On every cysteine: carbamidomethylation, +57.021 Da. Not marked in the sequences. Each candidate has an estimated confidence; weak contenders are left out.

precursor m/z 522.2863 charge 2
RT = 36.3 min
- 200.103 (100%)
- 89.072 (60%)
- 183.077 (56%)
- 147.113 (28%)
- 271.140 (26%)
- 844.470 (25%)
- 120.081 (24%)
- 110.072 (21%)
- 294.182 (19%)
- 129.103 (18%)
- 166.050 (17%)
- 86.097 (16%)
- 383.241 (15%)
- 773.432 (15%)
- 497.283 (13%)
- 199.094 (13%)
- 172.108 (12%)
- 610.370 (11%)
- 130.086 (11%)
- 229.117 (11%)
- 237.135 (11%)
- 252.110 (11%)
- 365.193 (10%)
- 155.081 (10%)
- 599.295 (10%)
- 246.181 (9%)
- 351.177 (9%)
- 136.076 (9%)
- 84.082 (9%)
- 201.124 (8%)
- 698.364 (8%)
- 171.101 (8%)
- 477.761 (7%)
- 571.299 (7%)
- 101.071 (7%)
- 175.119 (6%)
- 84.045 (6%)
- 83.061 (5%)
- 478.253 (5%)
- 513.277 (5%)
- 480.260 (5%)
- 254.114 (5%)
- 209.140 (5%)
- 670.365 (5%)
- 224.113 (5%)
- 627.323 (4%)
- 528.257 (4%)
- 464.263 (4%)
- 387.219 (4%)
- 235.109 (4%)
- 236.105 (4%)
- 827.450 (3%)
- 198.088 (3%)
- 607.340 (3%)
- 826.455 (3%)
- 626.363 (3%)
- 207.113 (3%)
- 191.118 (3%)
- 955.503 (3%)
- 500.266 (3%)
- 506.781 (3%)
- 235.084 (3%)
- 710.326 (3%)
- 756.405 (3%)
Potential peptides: not identified

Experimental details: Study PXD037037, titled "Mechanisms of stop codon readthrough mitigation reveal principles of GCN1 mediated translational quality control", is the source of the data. The study covers Caenorhabditis elegans and Homo sapiens. Enzyme: trypsin. The mass spectrometer used was Q Exactive HF, with HCD as the fragmentation method.